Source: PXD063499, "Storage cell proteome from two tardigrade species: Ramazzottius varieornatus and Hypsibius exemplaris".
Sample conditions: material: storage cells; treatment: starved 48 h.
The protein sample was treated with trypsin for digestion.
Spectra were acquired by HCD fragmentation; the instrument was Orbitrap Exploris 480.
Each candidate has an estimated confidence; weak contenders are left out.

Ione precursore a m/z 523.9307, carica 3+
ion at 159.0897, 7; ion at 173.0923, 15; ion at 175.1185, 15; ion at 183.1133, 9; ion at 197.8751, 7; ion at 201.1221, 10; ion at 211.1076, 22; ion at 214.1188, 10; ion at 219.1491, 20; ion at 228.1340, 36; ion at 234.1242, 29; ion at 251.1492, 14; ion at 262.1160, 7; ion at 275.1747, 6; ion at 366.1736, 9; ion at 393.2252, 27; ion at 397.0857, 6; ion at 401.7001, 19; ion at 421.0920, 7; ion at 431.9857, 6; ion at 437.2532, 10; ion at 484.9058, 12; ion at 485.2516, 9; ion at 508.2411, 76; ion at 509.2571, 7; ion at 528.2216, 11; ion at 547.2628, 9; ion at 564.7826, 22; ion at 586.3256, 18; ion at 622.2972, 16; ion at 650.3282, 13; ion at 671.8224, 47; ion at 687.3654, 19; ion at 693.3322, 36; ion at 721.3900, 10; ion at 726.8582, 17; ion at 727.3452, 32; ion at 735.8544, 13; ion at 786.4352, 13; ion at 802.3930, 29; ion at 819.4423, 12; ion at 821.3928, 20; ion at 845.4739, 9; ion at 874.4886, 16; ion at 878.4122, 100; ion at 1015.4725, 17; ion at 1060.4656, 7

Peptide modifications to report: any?
Nope.

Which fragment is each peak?
878.4122 y9
508.2411 y10^2
671.8224 y13^2
693.3322 y7
228.1340 b2
727.3452 y14-NH3^2
393.2252 y3
211.1076 b2-NH3
564.7826 y11^2
821.3928 y8
1015.4725 y10
726.8582 y14-H2O^2
622.2972 y12^2
175.1185 y1
251.1492 int. LH
735.8544 y14^2

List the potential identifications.
VQVDLHGQGGADFAR (secure)